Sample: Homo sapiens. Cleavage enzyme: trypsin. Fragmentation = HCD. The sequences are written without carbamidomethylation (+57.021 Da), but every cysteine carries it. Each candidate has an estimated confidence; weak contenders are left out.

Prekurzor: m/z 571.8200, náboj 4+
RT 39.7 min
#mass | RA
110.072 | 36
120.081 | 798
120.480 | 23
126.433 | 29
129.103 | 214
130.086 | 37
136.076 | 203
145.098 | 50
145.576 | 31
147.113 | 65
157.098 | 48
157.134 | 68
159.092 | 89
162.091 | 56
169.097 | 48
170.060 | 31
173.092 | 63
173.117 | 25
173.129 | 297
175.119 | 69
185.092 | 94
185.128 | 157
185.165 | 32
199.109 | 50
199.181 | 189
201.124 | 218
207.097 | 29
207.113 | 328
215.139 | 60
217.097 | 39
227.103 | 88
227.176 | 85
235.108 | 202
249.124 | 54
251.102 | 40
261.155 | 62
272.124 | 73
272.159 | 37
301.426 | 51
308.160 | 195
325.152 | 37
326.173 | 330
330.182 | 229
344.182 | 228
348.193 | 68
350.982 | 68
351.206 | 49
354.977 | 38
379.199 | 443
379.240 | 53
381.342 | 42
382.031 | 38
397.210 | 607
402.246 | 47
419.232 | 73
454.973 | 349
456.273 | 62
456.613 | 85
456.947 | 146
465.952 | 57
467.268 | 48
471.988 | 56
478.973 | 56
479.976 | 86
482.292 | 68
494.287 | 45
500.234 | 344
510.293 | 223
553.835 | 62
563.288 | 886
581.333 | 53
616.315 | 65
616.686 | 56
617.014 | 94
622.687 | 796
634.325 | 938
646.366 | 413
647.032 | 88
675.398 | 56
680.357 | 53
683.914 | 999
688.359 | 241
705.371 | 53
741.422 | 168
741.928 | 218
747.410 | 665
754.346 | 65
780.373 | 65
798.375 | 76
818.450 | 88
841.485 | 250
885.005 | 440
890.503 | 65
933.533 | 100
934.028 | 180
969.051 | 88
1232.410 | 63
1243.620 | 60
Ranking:
1. FSIAPSSLDPSNRKPLTVLNK, probability 90%
Modifications: none
Mass error: -3.4 ppm
Backbone bonds with an ion: 9 of 20
Source protein: Serine/threonine-protein kinase PLK1 (PLK1, P53350)
Residues: 325-345
Precursor neutral mass: 2283.251 Da
Residues whose order the peaks leave open: F1-S2, S7-L8, P10-L19
Peak labels: 683.914 y12++ | 120.081 Imm-F | 622.687 y17+++ | 885.005 y16++ | 646.366 y18+++ | 500.234 int. PSSLD | 326.173 int. LDP | 207.113 a2 | 841.485 y15++ | 330.182 b3-H2O | 741.928 y13++ M+1 | 129.103 y1-H2O | 235.108 b2 | 934.028 y17++ M+1 | 741.422 y13++ | 933.533 y17++ | 969.051 y18++ | 272.124 int. PSS | 419.232 b4 | 348.193 b3 | 147.113 y1 | 261.155 y2 | 456.273 y12+++ | 675.398 y12-NH3++ | 217.097 b2-H2O | 272.159 int. SIA | 130.086 y1-NH3